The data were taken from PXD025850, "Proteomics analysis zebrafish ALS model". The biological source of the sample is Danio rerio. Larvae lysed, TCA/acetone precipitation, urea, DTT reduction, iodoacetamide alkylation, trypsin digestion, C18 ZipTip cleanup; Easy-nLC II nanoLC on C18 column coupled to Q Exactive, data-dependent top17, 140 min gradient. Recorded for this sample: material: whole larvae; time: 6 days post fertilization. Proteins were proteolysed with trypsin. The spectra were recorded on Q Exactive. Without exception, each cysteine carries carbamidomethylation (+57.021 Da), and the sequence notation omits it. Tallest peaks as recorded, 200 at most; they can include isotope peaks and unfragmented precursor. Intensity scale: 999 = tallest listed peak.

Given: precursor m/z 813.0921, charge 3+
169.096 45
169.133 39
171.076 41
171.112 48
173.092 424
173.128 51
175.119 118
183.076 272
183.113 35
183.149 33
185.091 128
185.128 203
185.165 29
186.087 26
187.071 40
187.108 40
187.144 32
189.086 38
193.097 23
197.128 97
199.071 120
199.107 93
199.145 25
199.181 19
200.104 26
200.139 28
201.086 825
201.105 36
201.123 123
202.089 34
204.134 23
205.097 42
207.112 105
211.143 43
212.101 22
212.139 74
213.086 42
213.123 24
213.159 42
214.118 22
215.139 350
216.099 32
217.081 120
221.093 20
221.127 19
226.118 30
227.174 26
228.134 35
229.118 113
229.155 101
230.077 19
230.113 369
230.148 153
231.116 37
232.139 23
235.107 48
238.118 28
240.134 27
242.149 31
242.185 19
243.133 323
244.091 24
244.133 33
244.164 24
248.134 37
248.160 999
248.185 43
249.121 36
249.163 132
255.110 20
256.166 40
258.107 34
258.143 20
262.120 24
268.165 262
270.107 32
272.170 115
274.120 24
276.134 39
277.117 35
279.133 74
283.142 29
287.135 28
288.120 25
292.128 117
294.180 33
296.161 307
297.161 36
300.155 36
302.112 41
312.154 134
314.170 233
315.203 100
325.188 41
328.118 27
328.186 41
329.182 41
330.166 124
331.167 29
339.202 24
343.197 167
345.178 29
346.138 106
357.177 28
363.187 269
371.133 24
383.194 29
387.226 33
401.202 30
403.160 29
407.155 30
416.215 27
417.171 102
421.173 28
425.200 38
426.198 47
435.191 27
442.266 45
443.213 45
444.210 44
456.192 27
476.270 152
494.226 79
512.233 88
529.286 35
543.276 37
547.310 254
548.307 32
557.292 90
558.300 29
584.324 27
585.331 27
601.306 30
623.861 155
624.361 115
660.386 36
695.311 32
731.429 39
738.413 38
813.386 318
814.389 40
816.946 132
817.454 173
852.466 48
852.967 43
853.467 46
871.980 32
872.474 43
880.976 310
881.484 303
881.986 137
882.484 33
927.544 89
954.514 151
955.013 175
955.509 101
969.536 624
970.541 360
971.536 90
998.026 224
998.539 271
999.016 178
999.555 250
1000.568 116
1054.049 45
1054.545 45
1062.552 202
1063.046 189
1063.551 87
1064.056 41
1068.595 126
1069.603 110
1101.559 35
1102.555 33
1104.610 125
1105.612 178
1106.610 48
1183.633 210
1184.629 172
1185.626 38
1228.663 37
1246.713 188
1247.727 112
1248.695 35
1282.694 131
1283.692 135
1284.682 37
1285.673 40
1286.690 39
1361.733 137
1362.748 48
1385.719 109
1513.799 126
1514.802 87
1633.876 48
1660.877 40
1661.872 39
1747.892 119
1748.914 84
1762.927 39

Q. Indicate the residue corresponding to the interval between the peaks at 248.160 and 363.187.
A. Subtraction gives 115.027, which matches the residue mass of aspartate (D) (115.027).

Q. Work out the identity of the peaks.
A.
mz,ion
248.160,y2+
363.187,y3+
476.270,y4+
547.310,y5+
660.386,y6+
731.429,y7+
927.544,y9+
1246.713,y11+
623.861,y11++
1361.733,y12+
816.946,y15++
852.466,y16++
880.976,y17++
954.514,y18++
998.026,y19++
1062.552,y20++
201.086,b2+
314.170,b3+
443.213,b4+
230.148,y2-H2O+
345.178,y3-H2O+
871.980,y17-H2O++
872.474,y17-NH3++
1054.049,y20-NH3++
183.076,b2-H2O+
296.161,b3-H2O+
425.200,b4-H2O+
512.233,b5-H2O+
173.092,a2+
169.133,int. PV-CO
171.112,int. VA
185.128,int. AI
186.087,int. GAG
187.144,int. TI-CO
189.086,int. ES-CO
197.128,int. PV
199.071,int. ES-H2O
201.123,int. ID-CO
205.097,int. FG
207.112,int. SF-CO
212.101,int. AGT-H2O
215.139,int. TI
217.081,int. ES
229.118,int. ID
230.113,int. AGT
235.107,int. SF
243.133,int. IE
256.166,int. AIA
268.165,int. PVA
274.120,int. SFG-H2O
276.134,int. FGA
287.135,int. GAGT
292.128,int. SFG
300.155,int. ALD
312.154,int. IES-H2O
330.166,int. IES
343.197,int. AGTI
401.202,int. AIES
421.173,int. ESFG
202.089,b2+ iso1
231.116,int. AGT iso1
249.163,y2+ iso1
297.161,b3-H2O+ iso1
331.167,int. IES iso1
624.361,y11++ iso1
817.454,y15++ iso1
852.967,y16++ iso1
853.467,y16++ iso2
881.484,y17++ iso1
881.986,y17++ iso2
882.484,y17++ iso3
955.013,y18++ iso1
955.509,y18++ iso2
1054.545,y20-NH3++ iso1
1063.046,y20++ iso1
1063.551,y20++ iso2
1064.056,y20++ iso3
1247.727,y11+ iso1
1362.748,y12+ iso1

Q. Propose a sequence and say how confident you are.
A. {"EAIESFGAGTIDYRPVAIALDTK": 0.99}

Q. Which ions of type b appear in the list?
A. b2, b3 and b4.

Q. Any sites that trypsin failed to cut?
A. No, none.

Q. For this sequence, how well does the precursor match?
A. Theory gives m/z 813.0918; the error is then +0.3 ppm.